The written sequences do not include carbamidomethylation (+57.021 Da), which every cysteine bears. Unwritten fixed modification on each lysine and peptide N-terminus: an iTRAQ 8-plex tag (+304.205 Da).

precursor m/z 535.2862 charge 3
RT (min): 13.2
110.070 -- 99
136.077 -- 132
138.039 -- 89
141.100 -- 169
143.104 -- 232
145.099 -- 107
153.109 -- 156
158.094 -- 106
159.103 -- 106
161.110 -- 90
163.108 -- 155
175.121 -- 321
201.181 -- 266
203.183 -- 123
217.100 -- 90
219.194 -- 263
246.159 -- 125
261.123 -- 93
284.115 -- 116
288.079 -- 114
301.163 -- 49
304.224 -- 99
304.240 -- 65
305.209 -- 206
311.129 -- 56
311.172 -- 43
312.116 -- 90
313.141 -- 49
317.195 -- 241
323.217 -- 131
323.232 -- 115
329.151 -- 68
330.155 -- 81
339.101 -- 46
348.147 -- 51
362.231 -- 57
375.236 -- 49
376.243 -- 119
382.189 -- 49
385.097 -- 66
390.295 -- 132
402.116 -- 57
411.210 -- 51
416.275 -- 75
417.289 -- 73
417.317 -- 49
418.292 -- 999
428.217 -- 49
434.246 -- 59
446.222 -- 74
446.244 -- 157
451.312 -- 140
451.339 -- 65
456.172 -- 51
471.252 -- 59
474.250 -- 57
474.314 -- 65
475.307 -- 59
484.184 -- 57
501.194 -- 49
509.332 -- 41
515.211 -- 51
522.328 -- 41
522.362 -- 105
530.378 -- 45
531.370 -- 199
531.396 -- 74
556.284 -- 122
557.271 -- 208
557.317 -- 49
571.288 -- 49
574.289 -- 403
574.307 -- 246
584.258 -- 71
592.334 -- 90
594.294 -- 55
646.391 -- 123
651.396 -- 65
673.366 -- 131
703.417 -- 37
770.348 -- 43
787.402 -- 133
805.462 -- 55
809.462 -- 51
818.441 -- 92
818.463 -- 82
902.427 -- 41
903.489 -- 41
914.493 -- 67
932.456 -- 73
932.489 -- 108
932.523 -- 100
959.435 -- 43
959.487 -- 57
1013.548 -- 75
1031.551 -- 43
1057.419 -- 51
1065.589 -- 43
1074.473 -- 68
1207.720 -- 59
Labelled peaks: 158.09 y1-17; 159.10 y3^2; 175.12 y1; 246.16 y2; 317.20 y3; 390.30 a1; 418.29 b1; 428.22 y4-18; 446.24 y4; 531.37 b2; 556.28 y5-18; 557.27 y5-17; 574.29 y5; 673.37 y6; 787.40 y7; 902.43 y8; 914.49 b6-17; 1013.55 b7-17
What it could be:
- IINGDNVQEAAR [almost certain, 99%]
Mods: only the fixed ones; Monoisotopic mass: 1602.8632 Da; Share of listed intensity explained: 34%; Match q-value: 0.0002; From protein: Glucose-1-phosphate adenylyltransferase (Ahy_B07g088868, A0A444YFQ5); Protein positions: 484-495; Neutral mass: 1602.837 Da; Residues the ladder does not order: N3-G4

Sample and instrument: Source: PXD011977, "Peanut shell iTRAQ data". The specimen is from Arachis hypogaea. Sample conditions: run type: fraction series; material: shell; extract: high-pH reversed-phase peptide fraction; itraq channels: mixed treatment conditions. Protease: trypsin. The instrument in this experiment was TripleTOF 5600.